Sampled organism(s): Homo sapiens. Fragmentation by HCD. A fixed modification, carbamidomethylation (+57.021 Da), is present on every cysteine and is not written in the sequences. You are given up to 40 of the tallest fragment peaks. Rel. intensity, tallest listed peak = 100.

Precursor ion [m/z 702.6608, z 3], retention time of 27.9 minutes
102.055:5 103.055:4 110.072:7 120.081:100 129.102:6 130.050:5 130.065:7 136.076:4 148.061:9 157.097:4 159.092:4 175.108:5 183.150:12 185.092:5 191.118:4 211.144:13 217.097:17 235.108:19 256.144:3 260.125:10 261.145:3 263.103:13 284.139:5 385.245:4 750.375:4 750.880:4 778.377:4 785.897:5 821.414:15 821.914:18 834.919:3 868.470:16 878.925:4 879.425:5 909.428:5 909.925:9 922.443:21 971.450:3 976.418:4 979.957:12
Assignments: 102.055 is E immonium | 120.081 is F immonium | 130.050 is y1-H2O | 148.061 is y1 | 159.092 is W immonium | 235.108 is a2 | 256.144 is int PW-CO | 261.145 is y2 | 263.103 is b2 | 284.139 is int PW | 750.375 is y12^2 | 750.880 is y12^2 iso1 | 785.897 is y13^2 | 821.414 is y14^2 | 821.914 is y14^2 iso1 | 868.470 is y7 | 878.925 is y15^2 | 879.425 is y15^2 iso1 | 922.443 is y16^2 | 971.450 is b17-NH3^2 | 979.957 is b17^2
Best match: FDSDAASQRMEPRAPWIE
Match probability: 0.90
PTMs: none
Theoretical neutral mass: 2104.9636 Da
Precursor mass error: -1.5 ppm
Matched intensity: 68%
Bonds covered: 8 of 17
Organism: Homo sapiens
Observed mass: 2104.961 Da